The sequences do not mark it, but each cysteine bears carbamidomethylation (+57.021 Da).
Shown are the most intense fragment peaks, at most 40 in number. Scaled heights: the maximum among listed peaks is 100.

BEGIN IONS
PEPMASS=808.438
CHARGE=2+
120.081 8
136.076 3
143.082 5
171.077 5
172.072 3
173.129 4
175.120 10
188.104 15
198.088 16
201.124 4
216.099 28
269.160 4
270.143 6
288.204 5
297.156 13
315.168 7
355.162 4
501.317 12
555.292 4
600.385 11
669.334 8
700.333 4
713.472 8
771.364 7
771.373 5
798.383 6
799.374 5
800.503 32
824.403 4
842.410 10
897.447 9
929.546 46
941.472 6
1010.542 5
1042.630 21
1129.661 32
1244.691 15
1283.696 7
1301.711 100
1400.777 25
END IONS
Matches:
- NTVGDSLESLVNVLR (0.99)
Chemical formula: C68H118N20O25
Bond coverage: 12 of 14
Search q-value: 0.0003
Protein match: CinA-like protein (HWQ14_12235, A0A7H8UF18)
Protein positions: 41-55
Neutral mass: 1614.861 Da
Peaks accounted for:
173.129	internal-TV-CO
175.120	y1
188.104	a2
198.088	b2-H2O
201.124	internal-TV
216.099	b2
288.204	y2
297.156	b3-H2O
315.168	b3
355.162	b4-NH3
501.317	y4
600.385	y5
713.472	y6
800.503	y7
929.546	y8
1042.630	y9
1129.661	y10
1244.691	y11
1283.696	y12-H2O
1301.711	y12
1400.777	y13

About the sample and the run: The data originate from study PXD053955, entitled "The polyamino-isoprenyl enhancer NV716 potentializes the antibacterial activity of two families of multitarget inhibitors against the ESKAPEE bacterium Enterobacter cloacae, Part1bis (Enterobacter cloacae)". Source organism: Enterobacter cloacae. Sample conditions: strain: ATCC 23355; material: cell lysate; extract: streptavidin enrichment of click-labelled proteins. Digest: trypsin. Which instrument? Q Exactive Plus. The software merged each recognised isotope cluster into one peak at charge 1.